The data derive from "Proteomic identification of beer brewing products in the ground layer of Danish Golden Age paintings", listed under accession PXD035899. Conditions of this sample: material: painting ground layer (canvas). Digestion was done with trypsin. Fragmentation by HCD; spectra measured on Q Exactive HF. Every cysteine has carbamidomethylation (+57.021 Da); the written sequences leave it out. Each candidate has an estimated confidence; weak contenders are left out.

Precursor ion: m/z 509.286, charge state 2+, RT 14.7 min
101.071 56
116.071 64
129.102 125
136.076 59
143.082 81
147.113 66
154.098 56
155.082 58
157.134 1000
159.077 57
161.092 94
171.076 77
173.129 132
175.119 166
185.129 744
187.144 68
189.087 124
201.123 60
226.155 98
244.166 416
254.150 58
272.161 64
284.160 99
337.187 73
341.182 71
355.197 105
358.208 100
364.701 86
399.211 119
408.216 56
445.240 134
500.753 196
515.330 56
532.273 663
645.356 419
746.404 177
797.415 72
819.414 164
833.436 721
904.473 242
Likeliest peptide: LASTISSNPK
Confidence: 99%
Monoisotopic mass: 1016.5502 Da
Matched intensity: 81%
Bonds covered: 9 of 9
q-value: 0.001
Marked peaks:
| m/z | ion |
|---|---|
| 129.102 | y1-H2O |
| 147.113 | y1 |
| 157.134 | a2 |
| 159.077 | internal AS |
| 161.092 | internal ST-CO |
| 171.076 | internal ST-H2O |
| 173.129 | internal IS-CO |
| 185.129 | b2 |
| 189.087 | internal ST |
| 201.123 | internal IS |
| 226.155 | y2-H2O |
| 244.166 | y2 |
| 254.150 | b3-H2O |
| 272.161 | b3 |
| 341.182 | y3-NH3 |
| 355.197 | b4-H2O |
| 358.208 | y3 |
| 364.701 | y7-H2O^2 |
| 408.216 | y8-H2O^2 |
| 445.240 | y4 |
| 532.273 | y5 |
| 645.356 | y6 |
| 746.404 | y7 |
| 833.436 | y8 |
| 904.473 | y9 |